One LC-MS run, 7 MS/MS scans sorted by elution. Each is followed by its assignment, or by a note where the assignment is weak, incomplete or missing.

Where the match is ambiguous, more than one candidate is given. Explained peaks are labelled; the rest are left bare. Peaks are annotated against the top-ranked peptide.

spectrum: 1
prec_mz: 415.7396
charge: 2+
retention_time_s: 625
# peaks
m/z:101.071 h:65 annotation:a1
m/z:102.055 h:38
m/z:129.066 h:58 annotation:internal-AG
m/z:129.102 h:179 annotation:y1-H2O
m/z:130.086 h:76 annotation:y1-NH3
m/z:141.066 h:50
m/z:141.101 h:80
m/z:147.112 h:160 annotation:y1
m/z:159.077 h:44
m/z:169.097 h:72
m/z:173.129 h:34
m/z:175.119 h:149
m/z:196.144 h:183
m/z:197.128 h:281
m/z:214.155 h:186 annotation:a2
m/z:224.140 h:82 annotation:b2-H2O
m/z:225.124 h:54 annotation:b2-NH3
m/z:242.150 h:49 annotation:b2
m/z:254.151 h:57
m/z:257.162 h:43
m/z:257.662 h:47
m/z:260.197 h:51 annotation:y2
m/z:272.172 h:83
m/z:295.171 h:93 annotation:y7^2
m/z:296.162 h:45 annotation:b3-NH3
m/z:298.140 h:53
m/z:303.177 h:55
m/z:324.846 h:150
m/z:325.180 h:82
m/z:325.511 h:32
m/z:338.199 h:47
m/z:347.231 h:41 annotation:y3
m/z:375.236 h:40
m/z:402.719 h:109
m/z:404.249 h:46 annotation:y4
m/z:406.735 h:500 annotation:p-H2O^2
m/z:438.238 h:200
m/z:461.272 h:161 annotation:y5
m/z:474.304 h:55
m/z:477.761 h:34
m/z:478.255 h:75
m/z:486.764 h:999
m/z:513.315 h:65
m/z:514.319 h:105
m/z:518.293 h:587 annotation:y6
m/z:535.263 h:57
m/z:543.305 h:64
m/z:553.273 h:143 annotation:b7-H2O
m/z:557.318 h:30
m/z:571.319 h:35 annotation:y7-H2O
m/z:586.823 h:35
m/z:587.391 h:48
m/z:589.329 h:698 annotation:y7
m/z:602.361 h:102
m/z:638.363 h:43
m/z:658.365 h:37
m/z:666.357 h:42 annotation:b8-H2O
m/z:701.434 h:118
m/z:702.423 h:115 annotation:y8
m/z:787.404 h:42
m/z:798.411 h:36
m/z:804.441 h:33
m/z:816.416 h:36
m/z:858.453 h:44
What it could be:
1) QLAGGGSLK - near certain, 99%
Modifications: none; Elemental formula: C35H63N11O12; Theoretical neutral mass: 829.4658 Da
Looks chimeric with: KNIVLSR, 2+, precursor 415.27. Ions: 175.119 = y1 | 375.236 = y3 | 474.304 = y4 | 587.391 = y5 | 701.434 = y6

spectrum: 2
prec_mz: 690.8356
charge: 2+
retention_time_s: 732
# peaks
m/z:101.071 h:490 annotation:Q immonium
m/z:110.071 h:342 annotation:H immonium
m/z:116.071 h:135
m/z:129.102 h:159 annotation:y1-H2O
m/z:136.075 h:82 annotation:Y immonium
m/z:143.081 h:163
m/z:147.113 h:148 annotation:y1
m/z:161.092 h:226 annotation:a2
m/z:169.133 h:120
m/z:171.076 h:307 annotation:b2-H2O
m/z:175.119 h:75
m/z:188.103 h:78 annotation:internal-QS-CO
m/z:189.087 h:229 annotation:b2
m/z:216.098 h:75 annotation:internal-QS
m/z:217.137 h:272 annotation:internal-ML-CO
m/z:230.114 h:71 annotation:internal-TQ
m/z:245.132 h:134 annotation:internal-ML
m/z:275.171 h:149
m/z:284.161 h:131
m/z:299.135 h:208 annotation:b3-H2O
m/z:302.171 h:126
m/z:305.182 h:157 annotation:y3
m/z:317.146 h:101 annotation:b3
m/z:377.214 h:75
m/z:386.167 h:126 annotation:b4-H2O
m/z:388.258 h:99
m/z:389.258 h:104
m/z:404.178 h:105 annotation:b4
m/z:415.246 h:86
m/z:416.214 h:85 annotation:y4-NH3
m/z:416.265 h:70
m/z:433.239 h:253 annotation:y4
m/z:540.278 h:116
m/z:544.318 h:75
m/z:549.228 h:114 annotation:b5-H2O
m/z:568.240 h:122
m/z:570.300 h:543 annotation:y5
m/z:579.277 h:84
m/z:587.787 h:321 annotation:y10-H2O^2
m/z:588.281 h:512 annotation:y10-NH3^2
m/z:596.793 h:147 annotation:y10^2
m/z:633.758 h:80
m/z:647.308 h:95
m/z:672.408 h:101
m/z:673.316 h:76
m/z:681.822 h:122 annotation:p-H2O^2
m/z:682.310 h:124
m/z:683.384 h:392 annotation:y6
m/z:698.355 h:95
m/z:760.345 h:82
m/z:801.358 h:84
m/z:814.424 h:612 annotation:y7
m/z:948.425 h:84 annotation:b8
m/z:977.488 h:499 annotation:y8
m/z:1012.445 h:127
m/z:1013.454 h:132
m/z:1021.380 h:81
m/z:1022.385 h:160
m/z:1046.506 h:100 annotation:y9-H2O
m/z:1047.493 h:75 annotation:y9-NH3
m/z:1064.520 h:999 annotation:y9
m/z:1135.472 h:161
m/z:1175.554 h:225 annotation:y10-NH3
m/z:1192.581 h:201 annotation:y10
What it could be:
1) STQSYMLHQGTK - near certain, 99%
Modifications: none; Elemental formula: C58H93N17O20S; Theoretical neutral mass: 1379.6503 Da
Looks chimeric with: LRKCQNCGSSTPGHTACPNCGTYTTR, 4+, precursor 689.81. Ions: 175.119 = y1 | 377.214 = y3 | 540.278 = y4 | 801.358 = y7 | 1012.445 = y9

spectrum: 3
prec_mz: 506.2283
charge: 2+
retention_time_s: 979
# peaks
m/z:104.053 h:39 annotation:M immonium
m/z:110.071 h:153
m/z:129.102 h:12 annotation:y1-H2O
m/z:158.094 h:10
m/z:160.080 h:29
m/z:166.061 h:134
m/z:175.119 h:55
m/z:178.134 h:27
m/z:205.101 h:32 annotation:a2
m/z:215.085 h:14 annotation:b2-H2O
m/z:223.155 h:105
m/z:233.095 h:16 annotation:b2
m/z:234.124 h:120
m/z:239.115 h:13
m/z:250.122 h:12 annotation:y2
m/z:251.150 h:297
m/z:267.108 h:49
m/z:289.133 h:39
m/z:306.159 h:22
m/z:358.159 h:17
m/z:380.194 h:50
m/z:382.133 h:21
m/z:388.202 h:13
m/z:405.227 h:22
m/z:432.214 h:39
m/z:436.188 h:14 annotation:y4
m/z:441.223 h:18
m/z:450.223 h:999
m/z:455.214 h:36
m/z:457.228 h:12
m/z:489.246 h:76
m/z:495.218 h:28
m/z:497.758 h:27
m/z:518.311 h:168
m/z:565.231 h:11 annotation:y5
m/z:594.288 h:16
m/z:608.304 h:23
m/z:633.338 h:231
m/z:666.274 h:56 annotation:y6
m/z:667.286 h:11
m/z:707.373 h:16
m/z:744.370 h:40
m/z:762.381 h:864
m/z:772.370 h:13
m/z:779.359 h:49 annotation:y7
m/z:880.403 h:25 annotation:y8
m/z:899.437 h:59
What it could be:
1) MTITEADCK - very likely, 90%
Modifications: none; Elemental formula: C40H70N10O16S2; Theoretical neutral mass: 1010.4413 Da
Looks chimeric with: LHEDLVMR, 2+, precursor 506.77. Ions: 175.119 = y1 | 251.150 = b2 | 306.159 = y2 | 380.194 = b3 | 405.227 = y3 | 495.218 = b4 | 518.311 = y4 | 608.304 = b5 | 633.338 = y5 | 707.373 = b6 | 762.381 = y6 | 899.437 = y7

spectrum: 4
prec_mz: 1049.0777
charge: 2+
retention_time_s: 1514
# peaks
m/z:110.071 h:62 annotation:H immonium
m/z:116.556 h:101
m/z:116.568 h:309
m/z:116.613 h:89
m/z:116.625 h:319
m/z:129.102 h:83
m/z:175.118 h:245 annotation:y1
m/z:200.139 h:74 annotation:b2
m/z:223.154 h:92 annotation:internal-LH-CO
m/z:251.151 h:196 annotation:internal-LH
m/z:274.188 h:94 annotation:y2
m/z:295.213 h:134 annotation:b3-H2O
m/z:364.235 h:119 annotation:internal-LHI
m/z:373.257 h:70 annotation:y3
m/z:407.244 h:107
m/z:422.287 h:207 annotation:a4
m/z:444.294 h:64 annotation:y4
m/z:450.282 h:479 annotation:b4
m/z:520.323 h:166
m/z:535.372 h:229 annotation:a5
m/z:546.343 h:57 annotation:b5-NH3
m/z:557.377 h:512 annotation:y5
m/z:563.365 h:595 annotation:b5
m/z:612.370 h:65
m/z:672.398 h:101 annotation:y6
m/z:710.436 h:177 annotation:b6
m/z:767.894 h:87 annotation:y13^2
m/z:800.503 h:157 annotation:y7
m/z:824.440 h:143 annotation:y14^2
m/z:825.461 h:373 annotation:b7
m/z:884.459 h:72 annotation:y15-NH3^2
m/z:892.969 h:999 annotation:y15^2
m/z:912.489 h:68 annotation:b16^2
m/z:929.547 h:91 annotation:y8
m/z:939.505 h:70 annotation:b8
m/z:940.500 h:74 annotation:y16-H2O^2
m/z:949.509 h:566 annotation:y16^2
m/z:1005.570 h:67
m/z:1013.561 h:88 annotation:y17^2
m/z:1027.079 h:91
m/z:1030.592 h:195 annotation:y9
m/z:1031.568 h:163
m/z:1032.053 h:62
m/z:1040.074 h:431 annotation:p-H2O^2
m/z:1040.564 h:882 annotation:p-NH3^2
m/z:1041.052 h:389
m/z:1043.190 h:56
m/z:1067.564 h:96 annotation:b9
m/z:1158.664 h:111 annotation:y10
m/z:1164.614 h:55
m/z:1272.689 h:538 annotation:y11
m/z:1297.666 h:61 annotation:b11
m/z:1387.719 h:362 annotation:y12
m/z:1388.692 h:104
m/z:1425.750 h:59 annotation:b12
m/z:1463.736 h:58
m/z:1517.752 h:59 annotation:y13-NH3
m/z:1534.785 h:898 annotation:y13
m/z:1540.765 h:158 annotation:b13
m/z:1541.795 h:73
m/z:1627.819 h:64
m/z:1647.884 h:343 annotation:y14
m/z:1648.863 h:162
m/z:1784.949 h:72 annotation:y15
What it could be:
1) AKLHIFDNQTEKDLAVVR - near certain, 99%
Modifications: none; Elemental formula: C93H153N27O28; Theoretical neutral mass: 2096.1378 Da

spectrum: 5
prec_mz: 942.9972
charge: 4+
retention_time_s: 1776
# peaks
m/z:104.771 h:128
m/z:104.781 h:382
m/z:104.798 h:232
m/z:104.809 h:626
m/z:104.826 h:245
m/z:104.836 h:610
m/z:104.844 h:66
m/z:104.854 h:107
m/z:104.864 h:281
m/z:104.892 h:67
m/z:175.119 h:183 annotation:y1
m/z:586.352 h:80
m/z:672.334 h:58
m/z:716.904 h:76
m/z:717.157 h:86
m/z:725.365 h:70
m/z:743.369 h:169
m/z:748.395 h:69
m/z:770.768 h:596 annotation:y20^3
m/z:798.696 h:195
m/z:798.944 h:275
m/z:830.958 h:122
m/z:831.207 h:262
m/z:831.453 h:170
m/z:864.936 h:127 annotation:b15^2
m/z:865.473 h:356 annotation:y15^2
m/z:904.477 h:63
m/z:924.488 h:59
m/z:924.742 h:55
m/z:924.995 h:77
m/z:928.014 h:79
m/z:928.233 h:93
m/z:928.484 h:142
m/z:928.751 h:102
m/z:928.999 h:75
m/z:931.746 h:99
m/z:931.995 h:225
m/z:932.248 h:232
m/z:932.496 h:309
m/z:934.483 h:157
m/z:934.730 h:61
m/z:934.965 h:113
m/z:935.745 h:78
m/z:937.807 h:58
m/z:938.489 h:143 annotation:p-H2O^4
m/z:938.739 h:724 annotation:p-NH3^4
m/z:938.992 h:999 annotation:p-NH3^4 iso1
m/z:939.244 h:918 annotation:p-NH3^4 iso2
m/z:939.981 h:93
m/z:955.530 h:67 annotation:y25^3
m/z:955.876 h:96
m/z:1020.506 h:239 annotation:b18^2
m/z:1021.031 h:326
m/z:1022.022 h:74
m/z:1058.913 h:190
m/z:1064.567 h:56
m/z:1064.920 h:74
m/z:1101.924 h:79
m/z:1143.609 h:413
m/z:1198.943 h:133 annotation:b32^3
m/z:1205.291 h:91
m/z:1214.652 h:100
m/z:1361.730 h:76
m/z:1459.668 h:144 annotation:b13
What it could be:
1) STMEEPTEGLRVELRPVDSGLAALHQEVQKHRR - toss-up, 60%

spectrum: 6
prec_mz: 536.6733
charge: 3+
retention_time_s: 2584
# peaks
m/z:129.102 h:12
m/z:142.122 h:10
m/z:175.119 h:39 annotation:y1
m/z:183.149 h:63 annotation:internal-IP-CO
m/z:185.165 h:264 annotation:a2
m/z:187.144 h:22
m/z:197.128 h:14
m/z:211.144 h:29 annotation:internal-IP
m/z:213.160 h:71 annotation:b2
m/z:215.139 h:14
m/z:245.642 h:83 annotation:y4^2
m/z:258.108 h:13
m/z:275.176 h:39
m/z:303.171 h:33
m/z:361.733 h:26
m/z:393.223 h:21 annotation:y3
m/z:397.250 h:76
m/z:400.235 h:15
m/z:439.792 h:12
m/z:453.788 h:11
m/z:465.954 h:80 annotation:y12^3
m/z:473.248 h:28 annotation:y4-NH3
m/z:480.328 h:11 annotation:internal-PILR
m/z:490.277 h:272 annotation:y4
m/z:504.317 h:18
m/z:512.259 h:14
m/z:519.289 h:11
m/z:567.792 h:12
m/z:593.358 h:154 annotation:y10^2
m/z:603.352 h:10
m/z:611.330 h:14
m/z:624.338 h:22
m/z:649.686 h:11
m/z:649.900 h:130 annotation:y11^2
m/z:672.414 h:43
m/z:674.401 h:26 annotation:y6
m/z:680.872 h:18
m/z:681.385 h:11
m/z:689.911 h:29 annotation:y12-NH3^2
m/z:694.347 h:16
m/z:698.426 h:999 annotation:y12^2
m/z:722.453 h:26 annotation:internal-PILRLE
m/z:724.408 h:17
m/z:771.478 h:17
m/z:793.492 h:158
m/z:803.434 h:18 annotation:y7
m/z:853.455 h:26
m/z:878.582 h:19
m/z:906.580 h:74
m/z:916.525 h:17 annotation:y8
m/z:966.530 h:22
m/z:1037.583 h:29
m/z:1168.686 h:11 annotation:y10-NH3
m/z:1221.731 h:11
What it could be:
1) VIPILRLEAIPFAR - near certain, 99%
Modifications: none; Elemental formula: C77H130N20O17; Theoretical neutral mass: 1606.9923 Da
Looks chimeric with: LTAGEVALELVEHAR, 3+, precursor 536.63. Ions: 215.139 = b2 | 512.259 = y4 | 724.408 = y6 | 853.455 = y7 | 966.530 = y8

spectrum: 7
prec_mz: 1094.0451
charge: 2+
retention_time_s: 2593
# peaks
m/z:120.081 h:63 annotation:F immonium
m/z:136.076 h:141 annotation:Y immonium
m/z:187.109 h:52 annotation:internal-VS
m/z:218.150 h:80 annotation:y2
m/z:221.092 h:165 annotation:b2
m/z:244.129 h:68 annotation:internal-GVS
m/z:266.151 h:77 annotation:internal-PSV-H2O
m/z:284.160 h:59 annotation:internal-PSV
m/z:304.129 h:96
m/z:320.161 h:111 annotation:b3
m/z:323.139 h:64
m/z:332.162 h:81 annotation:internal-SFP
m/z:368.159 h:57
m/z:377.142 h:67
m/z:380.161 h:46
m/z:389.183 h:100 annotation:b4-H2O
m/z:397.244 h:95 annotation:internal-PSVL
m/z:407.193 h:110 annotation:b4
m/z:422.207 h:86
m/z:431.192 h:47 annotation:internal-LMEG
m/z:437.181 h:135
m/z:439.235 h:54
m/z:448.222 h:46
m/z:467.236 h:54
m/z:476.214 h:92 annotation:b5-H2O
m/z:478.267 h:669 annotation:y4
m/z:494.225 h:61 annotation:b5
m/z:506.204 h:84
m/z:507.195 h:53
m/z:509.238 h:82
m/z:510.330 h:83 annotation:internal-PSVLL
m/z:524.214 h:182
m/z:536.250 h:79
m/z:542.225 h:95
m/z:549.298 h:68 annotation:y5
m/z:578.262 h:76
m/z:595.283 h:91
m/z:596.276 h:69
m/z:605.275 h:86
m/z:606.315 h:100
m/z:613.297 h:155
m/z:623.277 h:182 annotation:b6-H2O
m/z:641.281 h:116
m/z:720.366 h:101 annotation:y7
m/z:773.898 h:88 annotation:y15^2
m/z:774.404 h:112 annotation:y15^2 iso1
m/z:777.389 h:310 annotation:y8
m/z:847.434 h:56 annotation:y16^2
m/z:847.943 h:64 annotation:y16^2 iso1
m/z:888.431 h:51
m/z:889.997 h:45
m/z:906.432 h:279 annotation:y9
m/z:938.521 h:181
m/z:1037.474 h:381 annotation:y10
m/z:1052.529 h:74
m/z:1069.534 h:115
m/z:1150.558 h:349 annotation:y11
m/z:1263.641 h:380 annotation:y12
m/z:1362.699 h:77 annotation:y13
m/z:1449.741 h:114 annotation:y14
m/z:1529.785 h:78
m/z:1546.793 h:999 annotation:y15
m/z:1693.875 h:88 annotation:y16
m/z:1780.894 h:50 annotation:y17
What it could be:
1) YGVSSFPSVLLMEGNGAPYAK - near certain, 99%
Modifications: none; Elemental formula: C100H151N23O30S; Theoretical neutral mass: 2186.0718 Da

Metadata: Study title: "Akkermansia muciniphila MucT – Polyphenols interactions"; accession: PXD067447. Source organism: Akkermansia muciniphila ATCC BAA-835. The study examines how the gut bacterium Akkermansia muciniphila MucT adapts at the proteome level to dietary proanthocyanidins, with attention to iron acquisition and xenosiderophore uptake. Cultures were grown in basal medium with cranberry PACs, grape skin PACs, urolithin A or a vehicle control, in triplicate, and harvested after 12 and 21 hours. Experimental condition: strain: MucT (ATCC BAA-835); material: cells; medium: basal medium; treatment: vehicle control; time: 21 h. Peptides were produced with trypsin as the protease. For these measurements the instrument was Orbitrap Exploris 480 and fragmentation was done by HCD.